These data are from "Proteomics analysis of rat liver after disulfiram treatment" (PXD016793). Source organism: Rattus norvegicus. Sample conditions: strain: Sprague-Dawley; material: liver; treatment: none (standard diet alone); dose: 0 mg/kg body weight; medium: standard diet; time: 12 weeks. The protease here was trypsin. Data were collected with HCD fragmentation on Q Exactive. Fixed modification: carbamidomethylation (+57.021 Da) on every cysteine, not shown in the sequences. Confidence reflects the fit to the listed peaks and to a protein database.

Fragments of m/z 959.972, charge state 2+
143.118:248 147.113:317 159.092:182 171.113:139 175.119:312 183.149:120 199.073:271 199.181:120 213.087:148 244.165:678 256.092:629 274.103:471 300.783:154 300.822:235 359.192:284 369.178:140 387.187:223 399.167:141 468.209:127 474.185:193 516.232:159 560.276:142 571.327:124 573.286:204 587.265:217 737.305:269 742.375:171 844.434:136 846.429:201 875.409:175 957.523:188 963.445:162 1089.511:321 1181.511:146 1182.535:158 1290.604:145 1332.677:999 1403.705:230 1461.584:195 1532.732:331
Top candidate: N(deam)TGIEAPDYLATVDVDPK (very likely, 95%)
Modified residues: deamidation on N1; Monoisotopic mass: 1917.9208 Da; Protein: Methanethiol oxidase (Selenbp1, Q8VIF7); Residues: 35-52; Protein's organism: Rattus norvegicus; Order not fixed by the main ion series: N1-G3, P7-Y9, A11-V13, D14-V15
Ions assigned: 147.113 [y1 +K] | 244.165 [y2 +P] | 359.192 [y3 +D] | 573.286 [y5 +DV] | 844.434 [y8 +ATV] | 957.523 [y9 +L] | 1332.677 [y12 +PDY] | 1403.705 [y13 +A] | 1532.732 [y14 +E] | 274.103 [b3 +N(deam)TG] | 387.187 [b4 +I] | 516.232 [b5 +E] | 587.265 [b6 +A] | 199.073 [b2-H2O] | 256.092 [b3-H2O] | 369.178 [b4-H2O] | 143.118 [internal-GI-CO] | 171.113 [internal-GI] | 213.087 [internal-PD]